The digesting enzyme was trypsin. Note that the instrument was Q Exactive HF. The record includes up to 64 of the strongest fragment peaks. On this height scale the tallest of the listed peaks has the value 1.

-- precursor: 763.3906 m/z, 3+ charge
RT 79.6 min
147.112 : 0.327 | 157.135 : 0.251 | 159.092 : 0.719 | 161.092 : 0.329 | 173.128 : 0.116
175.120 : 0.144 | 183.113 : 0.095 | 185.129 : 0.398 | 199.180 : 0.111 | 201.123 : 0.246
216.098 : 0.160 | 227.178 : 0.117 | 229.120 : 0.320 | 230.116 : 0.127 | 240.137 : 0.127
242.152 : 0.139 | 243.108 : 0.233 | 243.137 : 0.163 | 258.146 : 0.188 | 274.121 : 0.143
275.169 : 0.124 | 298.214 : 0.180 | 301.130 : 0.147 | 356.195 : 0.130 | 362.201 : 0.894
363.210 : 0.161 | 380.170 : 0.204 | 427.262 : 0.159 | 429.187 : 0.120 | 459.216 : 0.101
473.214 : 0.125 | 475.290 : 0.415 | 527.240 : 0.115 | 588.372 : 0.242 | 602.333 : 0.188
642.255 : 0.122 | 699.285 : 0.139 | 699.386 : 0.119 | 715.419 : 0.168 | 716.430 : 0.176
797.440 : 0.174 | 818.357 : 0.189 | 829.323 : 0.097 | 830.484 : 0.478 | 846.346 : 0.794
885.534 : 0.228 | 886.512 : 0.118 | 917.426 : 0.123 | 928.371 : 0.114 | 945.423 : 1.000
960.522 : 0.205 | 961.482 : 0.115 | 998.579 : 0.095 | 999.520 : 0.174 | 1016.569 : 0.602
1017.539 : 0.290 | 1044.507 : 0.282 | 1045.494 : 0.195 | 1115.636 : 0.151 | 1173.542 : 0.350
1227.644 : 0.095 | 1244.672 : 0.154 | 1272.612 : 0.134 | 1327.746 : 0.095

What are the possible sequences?
* NQHFDGFVVEVWNQLLSQK (confidence 99%)

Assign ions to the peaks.
* 147.112 = y1
* 159.092 = W immonium
* 173.128 = internal-LS-CO
* 183.113 = internal-LS-H2O
* 199.180 = internal-LL-CO
* 201.123 = internal-LS
* 216.098 = internal-SQ
* 227.178 = internal-LL
* 229.120 = internal-VE
* 242.152 = internal-QL
* 243.108 = b2
* 258.146 = y2-NH3
* 275.169 = y2
* 301.130 = internal-WN
* 356.195 = internal-NQL
* 362.201 = y3
* 380.170 = b3
* 429.187 = internal-WNQ
* 473.214 = b8²⁺
* 475.290 = y4
* 527.240 = b4
* 588.372 = y5
* 642.255 = b5
* 699.285 = b6
* 716.430 = y6
* 818.357 = a7
* 829.323 = b7-NH3
* 830.484 = y7
* 846.346 = b7
* 917.426 = a8
* 945.423 = b8
* 999.520 = y8-NH3
* 1016.569 = y8
* 1044.507 = b9
* 1115.636 = y9
* 1173.542 = b10
* 1227.644 = y10-NH3
* 1244.672 = y10
* 1272.612 = b11

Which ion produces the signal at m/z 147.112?
The m/z 147.112 peak is y1, meaning the last residue (K), charge 1+.

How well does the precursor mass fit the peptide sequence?
By calculation the m/z is 763.3868, which means an error of +5.0 ppm.